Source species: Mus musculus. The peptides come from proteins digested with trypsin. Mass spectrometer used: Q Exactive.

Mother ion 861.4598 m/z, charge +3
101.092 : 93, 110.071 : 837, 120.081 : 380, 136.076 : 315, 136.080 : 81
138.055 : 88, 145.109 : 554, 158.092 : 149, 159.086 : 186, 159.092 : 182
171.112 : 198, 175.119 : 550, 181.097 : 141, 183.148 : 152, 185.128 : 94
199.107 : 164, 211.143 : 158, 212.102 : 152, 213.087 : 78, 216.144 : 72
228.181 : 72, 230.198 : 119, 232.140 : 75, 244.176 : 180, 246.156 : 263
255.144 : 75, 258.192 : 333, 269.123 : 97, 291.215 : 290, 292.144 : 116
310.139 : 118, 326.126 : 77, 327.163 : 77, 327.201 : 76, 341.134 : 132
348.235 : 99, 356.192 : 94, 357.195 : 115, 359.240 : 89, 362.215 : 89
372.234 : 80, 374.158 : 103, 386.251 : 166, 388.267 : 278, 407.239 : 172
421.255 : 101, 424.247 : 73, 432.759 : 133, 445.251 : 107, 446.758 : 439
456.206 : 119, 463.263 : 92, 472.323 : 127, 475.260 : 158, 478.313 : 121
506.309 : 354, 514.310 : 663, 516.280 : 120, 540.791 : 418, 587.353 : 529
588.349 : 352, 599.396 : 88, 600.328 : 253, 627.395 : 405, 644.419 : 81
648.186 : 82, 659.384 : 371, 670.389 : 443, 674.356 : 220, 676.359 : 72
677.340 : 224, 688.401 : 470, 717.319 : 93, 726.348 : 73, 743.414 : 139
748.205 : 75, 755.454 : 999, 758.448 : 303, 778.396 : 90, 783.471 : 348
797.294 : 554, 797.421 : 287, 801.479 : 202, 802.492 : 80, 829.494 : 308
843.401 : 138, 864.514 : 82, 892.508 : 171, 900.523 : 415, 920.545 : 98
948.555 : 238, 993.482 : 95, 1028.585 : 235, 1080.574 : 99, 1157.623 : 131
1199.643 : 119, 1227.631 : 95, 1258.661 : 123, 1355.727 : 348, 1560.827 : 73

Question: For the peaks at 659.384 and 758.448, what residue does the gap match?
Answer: For a gap of 99.064, the match is valine (V), with residue mass 99.068.

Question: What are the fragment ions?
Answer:
  175.12 y1 +R
  232.14 y2 +G
  475.26 y5 +AAT
  588.35 y6 +L
  659.38 y7 +A
  758.45 y8 +V
  829.49 y9 +A
  900.52 y10 +A
  1028.59 y11 +Q
  1157.62 y12 +E
  1258.66 y13 +T
  1355.73 y14 +P
  258.19 b1 +[+144.1021]-L
  386.25 b2 +Q
  514.31 b3 +Q
  627.40 b4 +L
  755.45 b5 +Q
  892.51 b6 +H
  446.76 b6++
  1080.57 b8 +MG
  540.79 b8++
  1227.63 b9 +F
  158.09 y1-NH3
  230.20 a1
  599.40 a4
  864.51 a6
  1199.64 a9
  171.11 internal-AV
  181.10 internal-PT-H2O
  185.13 internal-AL
  199.11 internal-PT
  326.13 internal-HMG
  327.20 internal-ALAA
  456.21 internal-PTEQ
  110.07 immonium H
  120.08 immonium F
  145.11 intact tag

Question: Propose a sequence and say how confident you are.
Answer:
1. [+144.1021]-LQQLQHMGFPTEQAAVALAATGR, probability 99%

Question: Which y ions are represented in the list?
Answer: y1, y2, y5, y6, y7, y8, y9, y10, y11, y12, y13 and y14.

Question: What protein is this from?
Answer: Rhomboid domain-containing protein 3 (Rhbdd3, Q8BP97), residues 328 to 350.

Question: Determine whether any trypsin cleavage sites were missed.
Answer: Zero.